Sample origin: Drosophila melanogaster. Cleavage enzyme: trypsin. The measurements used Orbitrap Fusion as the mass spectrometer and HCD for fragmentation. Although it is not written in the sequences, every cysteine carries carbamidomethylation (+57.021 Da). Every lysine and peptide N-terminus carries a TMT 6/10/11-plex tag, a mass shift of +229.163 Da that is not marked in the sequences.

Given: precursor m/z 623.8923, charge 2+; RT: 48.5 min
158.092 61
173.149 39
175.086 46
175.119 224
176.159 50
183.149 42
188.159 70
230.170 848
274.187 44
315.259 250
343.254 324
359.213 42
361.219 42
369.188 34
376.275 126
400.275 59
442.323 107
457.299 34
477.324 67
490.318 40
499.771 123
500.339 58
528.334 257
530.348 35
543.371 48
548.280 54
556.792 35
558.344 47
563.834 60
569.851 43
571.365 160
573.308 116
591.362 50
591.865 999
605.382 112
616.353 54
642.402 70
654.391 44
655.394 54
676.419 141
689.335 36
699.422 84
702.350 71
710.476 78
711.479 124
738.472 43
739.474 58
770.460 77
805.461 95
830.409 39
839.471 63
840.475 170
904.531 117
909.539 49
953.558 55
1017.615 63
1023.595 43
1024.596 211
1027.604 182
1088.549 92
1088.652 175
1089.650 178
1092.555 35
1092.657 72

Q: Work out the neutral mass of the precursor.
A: With 1.00728 as the proton mass, (m/z − 1.00728) × 2 = 1245.770 Da.

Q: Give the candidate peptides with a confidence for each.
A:
#1 LVEAGATK (0.99)

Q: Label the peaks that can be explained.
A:
376.275 → y1 +K
477.324 → y2 +T
605.382 → y4 +GA
676.419 → y5 +A
805.461 → y6 +E
904.531 → y7 +V
343.254 → b1 +L
442.323 → b2 +V
571.365 → b3 +E
642.402 → b4 +A
699.422 → b5 +G
770.460 → b6 +A
530.348 → y3-H2O
315.259 → a1
543.371 → a3
230.170 → intact tag

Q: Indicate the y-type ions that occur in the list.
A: y1, y2, y4, y5, y6 and y7.